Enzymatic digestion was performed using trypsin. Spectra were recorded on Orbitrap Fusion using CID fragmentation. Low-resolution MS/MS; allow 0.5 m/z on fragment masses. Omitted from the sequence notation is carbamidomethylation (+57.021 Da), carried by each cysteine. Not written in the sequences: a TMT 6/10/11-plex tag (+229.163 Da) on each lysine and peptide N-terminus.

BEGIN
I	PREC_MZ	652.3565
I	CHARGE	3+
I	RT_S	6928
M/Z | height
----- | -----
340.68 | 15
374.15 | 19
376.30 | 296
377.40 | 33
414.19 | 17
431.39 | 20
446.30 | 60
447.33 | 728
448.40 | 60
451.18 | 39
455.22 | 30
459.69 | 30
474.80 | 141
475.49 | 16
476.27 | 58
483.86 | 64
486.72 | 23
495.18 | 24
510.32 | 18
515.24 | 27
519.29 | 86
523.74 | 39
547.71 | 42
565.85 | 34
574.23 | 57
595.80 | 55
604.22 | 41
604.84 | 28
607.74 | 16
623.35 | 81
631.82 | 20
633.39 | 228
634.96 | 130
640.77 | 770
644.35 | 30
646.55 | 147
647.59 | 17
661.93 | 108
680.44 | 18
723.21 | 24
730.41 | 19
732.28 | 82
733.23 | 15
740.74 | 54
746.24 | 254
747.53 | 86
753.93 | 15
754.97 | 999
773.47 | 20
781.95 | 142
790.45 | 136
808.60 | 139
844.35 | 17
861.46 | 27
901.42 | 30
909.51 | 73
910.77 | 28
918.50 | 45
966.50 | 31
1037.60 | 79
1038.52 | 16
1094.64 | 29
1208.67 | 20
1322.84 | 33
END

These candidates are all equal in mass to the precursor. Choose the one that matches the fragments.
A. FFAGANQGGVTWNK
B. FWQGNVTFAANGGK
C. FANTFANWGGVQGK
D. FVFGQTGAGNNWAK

It is D, FVFGQTGAGNNWAK. Matched ions (b and y): 5 for A, 7 for B, 5 for C and 23 for D.

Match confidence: near certain, 99%
Fragment matches: 376.30 -> y1; 447.33 -> y2; 633.39 -> y3; 747.53 -> y4; 861.46 -> y5; 918.50 -> y6; 523.74 -> y8(2+); 574.23 -> y9(2+); 476.27 -> b2; 623.35 -> b3; 680.44 -> b4; 808.60 -> b5; 909.51 -> b6; 966.50 -> b7; 483.86 -> b7(2+); 1037.60 -> b8; 519.29 -> b8(2+); 1094.64 -> b9; 547.71 -> b9(2+); 1208.67 -> b10; 604.84 -> b10(2+); 661.93 -> b11(2+); 754.97 -> b12(2+); 901.42 -> y6-NH3; 474.80 -> b7-H2O(2+); 595.80 -> b10-H2O(2+); 646.55 -> prec-H2O(3+); 1038.52 -> b8 M+1